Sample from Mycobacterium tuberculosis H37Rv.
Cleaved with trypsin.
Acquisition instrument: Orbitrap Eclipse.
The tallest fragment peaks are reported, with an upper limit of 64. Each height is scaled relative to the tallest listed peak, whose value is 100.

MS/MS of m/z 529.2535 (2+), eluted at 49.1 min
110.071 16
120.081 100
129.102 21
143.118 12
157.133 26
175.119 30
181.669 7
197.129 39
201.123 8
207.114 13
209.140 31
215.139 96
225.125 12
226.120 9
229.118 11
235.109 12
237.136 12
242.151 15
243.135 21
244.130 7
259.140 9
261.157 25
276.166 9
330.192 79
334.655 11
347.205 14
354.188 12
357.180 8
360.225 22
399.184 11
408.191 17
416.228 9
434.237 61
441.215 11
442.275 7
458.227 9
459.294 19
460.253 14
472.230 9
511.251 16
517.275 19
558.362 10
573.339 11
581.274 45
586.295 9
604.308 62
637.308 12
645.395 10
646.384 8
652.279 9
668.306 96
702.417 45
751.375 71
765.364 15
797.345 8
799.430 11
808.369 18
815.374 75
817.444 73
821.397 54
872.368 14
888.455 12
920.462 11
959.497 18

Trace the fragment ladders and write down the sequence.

Precursor: m/z 529.2535; charge: 2+; neutral mass: 1056.492 Da.

Here is the y series, read from the C-terminus and starting from water plus a proton (19.018):
y1 175.119: +156.101 = R
y2 276.166: +101.047 = T
y3 347.205: +71.039 = A
y4 434.237: +87.032 = S
y5 581.274: +147.037 = M(+15.99)
y6 668.306: +87.032 = S
y7 815.374: +147.068 = F
From the last y ion up to MH+: 242.13 = a gap, perhaps E + L/I, or K + N

Together the steps give [gap 242.13]FSM(+15.99)SATR, with each open stretch written as its mass.

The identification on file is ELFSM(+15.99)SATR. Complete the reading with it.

242.13 = EL (calculated 242.127)
The whole peptide comes to 1056.491 Da, against 1056.492 measured.

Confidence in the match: confident
Labelled peaks:
ion	m/z
imm(F)	120.08
y1+	175.12
a2+	215.14
b2-H2O+	225.13
b2+	243.14
y2-NH3+	259.14
y2+	276.17
y6++	334.66
y3+	347.21
y7-H2O++	399.18
y7++	408.19
y4-H2O+	416.23
y4+	434.24
y5-CH4SO+	517.28
y5+	581.27
y6-CH4SO+	604.31
y6+	668.31
y7-CH4SO+	751.38
y7+	815.37